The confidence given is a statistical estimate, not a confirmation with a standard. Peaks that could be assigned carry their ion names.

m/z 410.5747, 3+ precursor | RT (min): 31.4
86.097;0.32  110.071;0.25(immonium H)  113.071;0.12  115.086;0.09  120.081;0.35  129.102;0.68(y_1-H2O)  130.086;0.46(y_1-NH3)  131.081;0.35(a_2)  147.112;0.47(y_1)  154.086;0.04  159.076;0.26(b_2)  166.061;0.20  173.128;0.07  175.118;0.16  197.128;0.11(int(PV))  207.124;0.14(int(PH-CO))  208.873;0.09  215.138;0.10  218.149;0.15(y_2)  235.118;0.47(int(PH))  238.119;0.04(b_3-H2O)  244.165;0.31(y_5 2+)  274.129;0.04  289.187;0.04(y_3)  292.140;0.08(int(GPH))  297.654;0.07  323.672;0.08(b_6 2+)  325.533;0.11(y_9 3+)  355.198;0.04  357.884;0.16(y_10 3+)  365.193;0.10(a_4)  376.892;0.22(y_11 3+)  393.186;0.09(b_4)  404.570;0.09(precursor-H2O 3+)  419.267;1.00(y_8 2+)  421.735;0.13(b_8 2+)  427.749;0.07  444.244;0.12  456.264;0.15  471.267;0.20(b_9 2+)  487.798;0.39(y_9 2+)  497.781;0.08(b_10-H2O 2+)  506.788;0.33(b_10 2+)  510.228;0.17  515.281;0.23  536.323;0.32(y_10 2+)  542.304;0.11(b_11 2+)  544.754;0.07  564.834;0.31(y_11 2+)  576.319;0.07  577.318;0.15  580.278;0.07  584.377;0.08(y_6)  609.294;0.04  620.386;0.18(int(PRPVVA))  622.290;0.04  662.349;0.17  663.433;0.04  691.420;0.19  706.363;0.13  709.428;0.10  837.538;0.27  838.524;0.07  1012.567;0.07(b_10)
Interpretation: TGPHPRPVVAAK
Certainty: secure, 99%
Molecular formula: C55H92N18O14 | Monoisotopic mass: 1228.7040 Da | Share of listed intensity explained: 67% | Bonds covered: 10 of 11 | Protein match: Uncharacterized protein (RAM_32785, A0A9R0UBT2) | Taxon: Amycolatopsis mediterranei | Order not shown by the fragments: P5-R6

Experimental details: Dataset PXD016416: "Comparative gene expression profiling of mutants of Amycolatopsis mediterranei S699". Taxon: Amycolatopsis mediterranei S699. Sample conditions: material: cells. Peptides were generated by digestion with trypsin. Data were collected on Q Exactive.